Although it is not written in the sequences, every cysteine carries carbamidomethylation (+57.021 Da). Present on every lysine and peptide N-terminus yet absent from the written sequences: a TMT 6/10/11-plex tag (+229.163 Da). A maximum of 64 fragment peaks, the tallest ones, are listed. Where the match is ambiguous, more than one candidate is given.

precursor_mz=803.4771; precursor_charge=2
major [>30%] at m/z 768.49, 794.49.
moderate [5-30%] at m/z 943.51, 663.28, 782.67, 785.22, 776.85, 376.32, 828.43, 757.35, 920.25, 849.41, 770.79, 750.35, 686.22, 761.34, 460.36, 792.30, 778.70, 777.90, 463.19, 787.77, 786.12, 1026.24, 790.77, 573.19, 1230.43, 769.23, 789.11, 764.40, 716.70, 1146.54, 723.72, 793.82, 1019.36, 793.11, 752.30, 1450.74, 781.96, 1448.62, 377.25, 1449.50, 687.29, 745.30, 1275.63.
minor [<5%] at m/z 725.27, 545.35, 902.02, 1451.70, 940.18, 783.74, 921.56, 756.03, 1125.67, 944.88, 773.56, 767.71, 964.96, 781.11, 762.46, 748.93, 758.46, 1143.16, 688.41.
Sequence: TELLAADSLSK 99%
Precursor mass error: +0.4 ppm
Cleavages seen: 9 of 10
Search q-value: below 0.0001
Protein match: Diacylglycerol lipase-alpha (Dagla, Q6WQJ1)
Location: 840-850
Taxon: Mus musculus
Measured neutral mass: 1604.940 Da
Stretches of unproven order: S8-L9
What each peak is: y1 = 376.32; y1 iso1 = 377.25; b2 = 460.36; y2 = 463.19; a3 = 545.35; b3 = 573.19; y4 = 663.28; b4 = 686.22; b4 iso1 = 687.29; b5 = 757.35; b5 iso1 = 758.46; y5-NH3 = 761.34; y5-NH3 iso1 = 762.46; p-H2O 2+ = 794.49; b6 = 828.43; y6 = 849.41; y7 = 920.25; b7 = 943.51; b9-H2O = 1125.67; y9 = 1146.54; b10 = 1230.43; y10 = 1275.63

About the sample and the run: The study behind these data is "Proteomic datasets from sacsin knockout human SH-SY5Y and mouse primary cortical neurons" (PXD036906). The sample analysed here came from Mus musculus. The digest was prepared with trypsin. Fragmentation type: CID. The fragment scans are low resolution (about ±0.5 m/z).